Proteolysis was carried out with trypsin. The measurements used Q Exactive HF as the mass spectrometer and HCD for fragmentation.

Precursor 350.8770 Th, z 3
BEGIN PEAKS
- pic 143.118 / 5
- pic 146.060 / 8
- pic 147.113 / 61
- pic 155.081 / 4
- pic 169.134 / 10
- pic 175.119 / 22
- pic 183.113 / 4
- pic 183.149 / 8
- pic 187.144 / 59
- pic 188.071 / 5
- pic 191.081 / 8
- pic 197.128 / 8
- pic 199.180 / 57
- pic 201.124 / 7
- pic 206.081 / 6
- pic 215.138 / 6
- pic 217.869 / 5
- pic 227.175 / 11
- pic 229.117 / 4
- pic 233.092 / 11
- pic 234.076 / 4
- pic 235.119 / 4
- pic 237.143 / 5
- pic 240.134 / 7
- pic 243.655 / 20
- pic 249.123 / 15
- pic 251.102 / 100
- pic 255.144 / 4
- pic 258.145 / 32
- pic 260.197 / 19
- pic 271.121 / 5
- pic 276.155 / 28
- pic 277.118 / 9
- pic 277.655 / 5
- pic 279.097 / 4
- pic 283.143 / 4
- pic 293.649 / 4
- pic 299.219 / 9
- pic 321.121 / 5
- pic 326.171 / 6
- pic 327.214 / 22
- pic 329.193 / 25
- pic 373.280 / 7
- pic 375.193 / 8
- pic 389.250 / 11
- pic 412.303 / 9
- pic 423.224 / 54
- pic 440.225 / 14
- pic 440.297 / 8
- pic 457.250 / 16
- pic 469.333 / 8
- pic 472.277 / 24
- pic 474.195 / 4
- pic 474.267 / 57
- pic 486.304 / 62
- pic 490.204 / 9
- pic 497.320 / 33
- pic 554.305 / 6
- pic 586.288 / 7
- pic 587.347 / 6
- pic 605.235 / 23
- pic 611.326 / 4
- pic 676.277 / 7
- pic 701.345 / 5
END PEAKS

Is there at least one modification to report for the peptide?
The answer is no.

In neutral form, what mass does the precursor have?
It is 1049.609 Da, since (m/z − 1.00728) × 3 gives that value.

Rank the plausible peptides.
  RGLLGPQGPR - 0.99

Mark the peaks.
175.119: y1, 329.193: y3, 457.250: y4, 554.305: y5, 277.655: y5++, 611.326: y6, 327.214: b3, 440.297: b4, 497.320: b5, 255.144: y2-NH3, 440.225: y4-NH3, 299.219: a3, 412.303: a4

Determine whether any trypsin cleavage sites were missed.
Number missed: 1, directly after R1.

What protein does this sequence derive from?
Collagen type V alpha 2 chain (COL5A2, F1N2Y2), residues 1118 to 1127.

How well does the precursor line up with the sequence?
Using the theoretical m/z of 350.8771, one obtains an error of -0.2 ppm.